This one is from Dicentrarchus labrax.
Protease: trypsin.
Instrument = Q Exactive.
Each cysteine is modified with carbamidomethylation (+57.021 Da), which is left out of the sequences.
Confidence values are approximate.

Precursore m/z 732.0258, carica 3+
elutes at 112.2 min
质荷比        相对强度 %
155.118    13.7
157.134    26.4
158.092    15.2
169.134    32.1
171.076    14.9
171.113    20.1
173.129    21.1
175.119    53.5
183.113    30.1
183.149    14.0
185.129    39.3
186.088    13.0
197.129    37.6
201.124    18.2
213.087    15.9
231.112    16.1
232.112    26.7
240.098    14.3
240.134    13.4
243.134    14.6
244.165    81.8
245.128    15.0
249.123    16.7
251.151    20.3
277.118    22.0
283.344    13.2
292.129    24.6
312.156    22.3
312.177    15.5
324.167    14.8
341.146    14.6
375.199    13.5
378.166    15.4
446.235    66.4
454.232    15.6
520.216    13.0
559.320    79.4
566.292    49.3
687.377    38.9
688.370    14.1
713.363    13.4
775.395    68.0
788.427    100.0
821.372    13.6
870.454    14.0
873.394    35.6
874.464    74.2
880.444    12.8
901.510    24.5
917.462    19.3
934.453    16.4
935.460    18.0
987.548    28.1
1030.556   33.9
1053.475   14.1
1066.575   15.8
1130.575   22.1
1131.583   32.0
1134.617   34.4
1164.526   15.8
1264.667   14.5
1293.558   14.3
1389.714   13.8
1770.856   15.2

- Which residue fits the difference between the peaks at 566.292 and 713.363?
  gap=147.071; residue=phenylalanine (F); residue mass=147.068

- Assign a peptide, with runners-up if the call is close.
  VSHLEFCYQELTQLAAER
Confidence: secure

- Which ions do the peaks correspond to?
  158.092 [y1-17], 175.119 [y1], 324.167 [b3], 375.199 [y3], 446.235 [y4], 559.320 [y5], 566.292 [b5], 687.377 [y6], 713.363 [b6], 788.427 [y7], 873.394 [b7], 901.510 [y8], 1030.556 [y9], 1293.558 [b10]
Probably co-isolated: VTEFLVSELEAAR (2+, m/z 732.39): 201.124 [b2], 775.395 [y7], 874.464 [y8], 987.548 [y9], 1134.617 [y10]